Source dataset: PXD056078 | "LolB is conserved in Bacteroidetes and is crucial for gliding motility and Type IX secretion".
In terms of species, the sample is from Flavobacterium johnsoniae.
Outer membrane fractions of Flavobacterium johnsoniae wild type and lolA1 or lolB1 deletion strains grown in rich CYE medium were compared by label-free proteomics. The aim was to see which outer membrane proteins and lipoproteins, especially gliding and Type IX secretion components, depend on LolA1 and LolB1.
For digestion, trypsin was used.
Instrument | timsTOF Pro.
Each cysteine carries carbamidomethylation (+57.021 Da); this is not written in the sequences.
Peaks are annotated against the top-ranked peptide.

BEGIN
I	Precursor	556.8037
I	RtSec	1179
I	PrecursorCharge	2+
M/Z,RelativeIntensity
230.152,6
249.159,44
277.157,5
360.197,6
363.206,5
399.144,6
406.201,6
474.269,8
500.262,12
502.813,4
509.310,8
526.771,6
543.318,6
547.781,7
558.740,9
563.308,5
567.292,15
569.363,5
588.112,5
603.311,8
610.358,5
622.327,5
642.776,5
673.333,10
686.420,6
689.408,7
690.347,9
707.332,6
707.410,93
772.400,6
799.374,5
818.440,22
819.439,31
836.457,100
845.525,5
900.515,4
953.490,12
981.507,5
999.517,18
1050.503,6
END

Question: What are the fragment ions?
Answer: 509.310 y4, 610.358 y5 +T, 707.410 y6 +P, 836.457 y7 +E, 999.517 y8 +Y, 500.262 y8 2+, 277.157 b2 +LY, 406.201 b3 +E, 363.206 y3-H2O, 818.440 y7-H2O, 981.507 y8-H2O, 249.159 a2, 230.152 int. TK, 474.269 int. PTKF

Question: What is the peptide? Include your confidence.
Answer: {"LYEPTKFSK": "99%"}